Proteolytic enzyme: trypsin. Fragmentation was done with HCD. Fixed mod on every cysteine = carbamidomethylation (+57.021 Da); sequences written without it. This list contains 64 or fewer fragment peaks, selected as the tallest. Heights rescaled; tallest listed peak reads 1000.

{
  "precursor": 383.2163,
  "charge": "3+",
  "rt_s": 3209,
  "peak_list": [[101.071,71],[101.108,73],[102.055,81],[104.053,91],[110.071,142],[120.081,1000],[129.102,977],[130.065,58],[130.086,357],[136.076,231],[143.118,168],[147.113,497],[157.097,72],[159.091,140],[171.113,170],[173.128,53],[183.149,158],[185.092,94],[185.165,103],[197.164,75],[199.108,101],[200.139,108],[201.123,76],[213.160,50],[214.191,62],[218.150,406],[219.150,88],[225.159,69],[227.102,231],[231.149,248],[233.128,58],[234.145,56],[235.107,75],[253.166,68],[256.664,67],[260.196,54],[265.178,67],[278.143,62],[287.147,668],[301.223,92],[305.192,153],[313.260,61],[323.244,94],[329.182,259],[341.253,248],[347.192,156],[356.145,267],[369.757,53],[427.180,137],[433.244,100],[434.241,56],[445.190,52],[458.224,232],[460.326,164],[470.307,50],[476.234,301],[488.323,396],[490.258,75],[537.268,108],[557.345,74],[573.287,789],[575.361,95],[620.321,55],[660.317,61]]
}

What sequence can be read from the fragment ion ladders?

The precursor sits at m/z 383.2163 with charge 3+, so the neutral mass is 1146.627 Da.

y series read C-terminus first; origin at water plus a proton (19.018):
y1 147.113: +128.095 = K
y2 218.150: +71.037 = A
y3 347.192: +129.042 = E
y4 476.234: +129.042 = E
y5 573.287: +97.053 = P
y6 660.317: +87.030 = S
Mass difference, last y ion to MH+: 487.32 = residues not identified by this step

The b series goes from the N-terminus, and its starting value is a proton (1.007):
b 341.253: +340.246 = residues not identified by this step
b 488.323: +147.070 = F

Reading, N- to C-terminus: [gap 340.246]FSPEEAK (unresolved stretches are given as masses).

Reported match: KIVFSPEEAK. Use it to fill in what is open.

340.246: KIV, 340.247 by calculation
Total: 1146.628 Da calculated, 1146.627 Da from the precursor.

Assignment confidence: confident, 99%
Matched peaks:
  101.108 a1
  102.055 imm(E)
  120.081 imm(F)
  129.102 y1-H2O
  130.086 y1-NH3
  147.113 y1
  157.097 internal SP-CO
  185.092 internal SP
  185.165 internal IV-CO
  199.108 internal PE-CO
  200.139 y2-H2O
  201.123 y2-NH3
  213.160 internal IV
  214.191 a2
  218.150 y2
  225.159 b2-NH3
  227.102 internal PE
  235.107 internal FS
  278.143 y5-H2O++
  287.147 y5++
  313.260 a3
  323.244 b3-H2O
  329.182 y3-H2O
  341.253 b3
  347.192 y3
  356.145 internal PEE
  427.180 internal PEEA
  458.224 y4-H2O
  460.326 a4
  476.234 y4
  488.323 b4
  557.345 b5-H2O
  573.287 y5
  660.317 y6